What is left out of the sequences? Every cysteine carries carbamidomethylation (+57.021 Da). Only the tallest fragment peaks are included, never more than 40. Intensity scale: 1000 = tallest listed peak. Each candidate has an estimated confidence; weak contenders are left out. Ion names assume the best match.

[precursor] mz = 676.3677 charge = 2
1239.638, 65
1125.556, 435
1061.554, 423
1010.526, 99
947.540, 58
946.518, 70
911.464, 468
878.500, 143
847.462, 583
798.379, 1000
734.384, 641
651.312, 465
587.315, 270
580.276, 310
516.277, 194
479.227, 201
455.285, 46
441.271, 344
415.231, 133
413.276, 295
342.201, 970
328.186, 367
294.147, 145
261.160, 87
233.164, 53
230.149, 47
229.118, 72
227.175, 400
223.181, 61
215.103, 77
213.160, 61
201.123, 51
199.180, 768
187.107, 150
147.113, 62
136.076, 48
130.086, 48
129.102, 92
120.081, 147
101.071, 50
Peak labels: {"798.379": "y7+", "342.201": "b3+", "199.180": "a2+", "734.384": "y7-CH4SO+", "847.462": "y8-CH4SO+", "911.464": "y8+", "651.312": "y6+", "1125.556": "y10+", "1061.554": "y10-CH4SO+", "227.175": "b2+", "328.186": "int. LDV", "441.271": "b4+", "580.276": "y5+", "413.276": "a4+", "587.315": "y6-CH4SO+", "479.227": "y4+", "516.277": "y5-CH4SO+", "187.107": "int. DV-CO", "120.081": "Imm-F", "294.147": "y2+", "415.231": "y4-CH4SO+", "1010.526": "y9+", "129.102": "y1-H2O+", "261.160": "int. LF", "215.103": "int. DV", "229.118": "int. LD", "147.113": "y1+", "213.160": "int. VL", "233.164": "int. LF-CO", "201.123": "int. LD-CO", "101.071": "Imm-Q", "130.086": "y1-NH3+", "230.149": "y2-CH4SO+"}
Suggested sequence: ILDVLFATGQM[Oxidation]K 0.99
Modified residues: oxidation on M11
Error: -0.6 ppm
Cleavages seen: 9 of 11
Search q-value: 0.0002
Source protein: GH12158p (anon-WO0140519.42, Q9VFT7)
Position in protein: 714-725
Species: Drosophila melanogaster

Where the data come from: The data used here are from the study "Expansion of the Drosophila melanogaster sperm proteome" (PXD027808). The sample was obtained from Drosophila melanogaster. The sample: strain: w1118; material: sperm from seminal vesicles; time: 7 days old; medium: cornmeal medium. Protease for the digest: trypsin. Instrument for these spectra: Q Exactive.